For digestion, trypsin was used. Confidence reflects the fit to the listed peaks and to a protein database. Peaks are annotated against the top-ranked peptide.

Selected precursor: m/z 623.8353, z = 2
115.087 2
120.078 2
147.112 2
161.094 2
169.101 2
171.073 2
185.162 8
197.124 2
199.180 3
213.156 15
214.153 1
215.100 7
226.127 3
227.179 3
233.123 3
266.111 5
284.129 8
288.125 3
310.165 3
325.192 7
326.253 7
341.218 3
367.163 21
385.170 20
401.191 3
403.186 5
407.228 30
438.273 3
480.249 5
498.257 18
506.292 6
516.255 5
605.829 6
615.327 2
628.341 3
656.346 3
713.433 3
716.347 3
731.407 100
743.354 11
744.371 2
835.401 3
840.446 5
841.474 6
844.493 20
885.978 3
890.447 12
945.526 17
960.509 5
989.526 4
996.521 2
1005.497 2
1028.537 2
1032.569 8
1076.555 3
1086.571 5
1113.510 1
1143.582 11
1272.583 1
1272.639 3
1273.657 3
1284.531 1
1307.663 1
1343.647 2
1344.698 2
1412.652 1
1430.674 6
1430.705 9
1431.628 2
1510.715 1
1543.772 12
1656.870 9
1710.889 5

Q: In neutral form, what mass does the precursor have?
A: The m/z less the proton mass (1.00728), all multiplied by 2, is 1245.656 Da.

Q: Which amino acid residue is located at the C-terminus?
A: K = lysine.

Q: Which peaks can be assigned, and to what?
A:
  147.11 y1+
  407.23 y3+
  506.29 y4+
  731.41 y6+
  844.49 y7+
  945.53 y8+
  1032.57 y9+
  215.10 b2+
  403.19 b4+
  840.45 b8+
  284.13 b3-H2O+
  385.17 b4-H2O+
  498.26 b5-H2O+
  615.33 precursor-NH3++
  438.27 LPQV internal

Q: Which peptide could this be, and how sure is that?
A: {"[+42.0106]-ATSTLPQVPYK": 0.99}

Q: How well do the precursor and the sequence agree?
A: From the calculated m/z, 623.8375, an error of -3.6 ppm follows.

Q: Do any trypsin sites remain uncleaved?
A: Missed sites: 0.

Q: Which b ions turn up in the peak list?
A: b2, b4 and b8.

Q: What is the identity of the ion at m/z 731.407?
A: That peak, m/z 731.407, is y6+: the last 6 residues (PQVPYK), charge 1+.